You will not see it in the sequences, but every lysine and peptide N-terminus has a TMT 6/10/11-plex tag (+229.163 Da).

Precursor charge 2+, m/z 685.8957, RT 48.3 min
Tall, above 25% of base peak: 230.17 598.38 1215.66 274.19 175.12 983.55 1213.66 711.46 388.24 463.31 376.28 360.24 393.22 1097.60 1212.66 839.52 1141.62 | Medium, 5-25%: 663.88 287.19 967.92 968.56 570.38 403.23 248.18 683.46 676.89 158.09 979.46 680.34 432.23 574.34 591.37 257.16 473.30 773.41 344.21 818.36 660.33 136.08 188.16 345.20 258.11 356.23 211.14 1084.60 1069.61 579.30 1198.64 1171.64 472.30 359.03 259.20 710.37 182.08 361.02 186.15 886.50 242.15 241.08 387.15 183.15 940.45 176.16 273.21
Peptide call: GTPLIQEEVR
Confidence: 99%
Could also be: none
Mods: only the fixed ones
Precursor error: +0.0 ppm
Bond coverage: 9 of 9
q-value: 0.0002
Protein match: Protein purity of essence (poe, Q9VLT5)
Species: Drosophila melanogaster
Measured neutral mass: 1369.777 Da
What each peak is: 158.09 is y1-17; 175.12 is y1; 183.15 is int PL-28; 211.14 is int PL; 230.17 is tag ion; 242.15 is int IQ; 257.16 is y2-17; 258.11 is int QE; 259.20 is a1; 274.19 is y2; 287.19 is b1; 360.24 is a2; 387.15 is int QEE; 388.24 is b2; 403.23 is y3; 570.38 is a4; 598.38 is b4; 660.33 is y5; 676.89 is prec-18^2; 683.46 is a5; 710.37 is int PLIQEE; 711.46 is b5; 773.41 is y6; 839.52 is b6; 886.50 is y7; 968.56 is b7; 983.55 is y8; 1069.61 is a8; 1084.60 is y9; 1097.60 is b8
Likely co-fragmented peptide: SDFTPSDFAR/2 at m/z 686.34, with 393.22 is y3; 432.23 is b2; 579.30 is b3; 680.34 is b4; 940.45 is y8; 979.46 is b7

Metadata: The sample derives from Drosophila melanogaster. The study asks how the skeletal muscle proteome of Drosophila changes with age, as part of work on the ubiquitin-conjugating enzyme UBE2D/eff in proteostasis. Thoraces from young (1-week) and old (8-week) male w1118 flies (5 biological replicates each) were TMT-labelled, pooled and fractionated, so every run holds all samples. The sample: run type: fraction series; strain: w1118; material: thorax (skeletal muscle), male; mixed conditions: age 1 week and 8 weeks; fraction: 10. enzyme=trypsin. Measured on Orbitrap Fusion (HCD).